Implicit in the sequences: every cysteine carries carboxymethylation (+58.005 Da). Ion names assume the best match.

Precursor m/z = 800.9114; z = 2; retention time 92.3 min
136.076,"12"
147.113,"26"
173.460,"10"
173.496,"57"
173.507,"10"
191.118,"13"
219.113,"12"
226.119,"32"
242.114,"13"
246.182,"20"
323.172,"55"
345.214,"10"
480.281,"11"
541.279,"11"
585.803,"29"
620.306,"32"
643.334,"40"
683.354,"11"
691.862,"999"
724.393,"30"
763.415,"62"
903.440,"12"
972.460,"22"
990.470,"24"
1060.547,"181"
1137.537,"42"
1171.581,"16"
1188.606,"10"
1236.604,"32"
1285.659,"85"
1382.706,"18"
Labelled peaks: 147.113 [y1 +K] | 246.182 [y2 +V] | 480.281 [y4 +SF] | 763.415 [y6 +PW] | 1060.547 [y9 +PAE] | 1188.606 [y10 +Q] | 1285.659 [y11 +P] | 643.334 [y11²⁺] | 1382.706 [y12 +P] | 691.862 [y12²⁺] | 219.113 [b2 +FA] | 541.279 [b5 +PPQ] | 1171.581 [y10-NH3] | 585.803 [y10-H2O²⁺] | 191.118 [a2] | 226.119 [internal-PQ] | 323.172 [internal-PPQ] | 620.306 [internal-PPQPAE]
Matches:
#1 FAPPQPAEPWSFVK: 0.99
PTMs: none
Molecular formula: C79H109N17O19
Monoisotopic mass: 1599.8086 Da
Precursor error: -0.2 ppm
Bond coverage: 8 of 13
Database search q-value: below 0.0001
Observed mass: 1599.808 Da

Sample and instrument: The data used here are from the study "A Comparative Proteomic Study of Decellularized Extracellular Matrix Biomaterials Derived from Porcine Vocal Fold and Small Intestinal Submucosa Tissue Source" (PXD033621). Species: Sus scrofa. Sample conditions: material: vocal fold; treatment: native (not decellularized). enzyme=trypsin. The mass spectrometer was Orbitrap Fusion.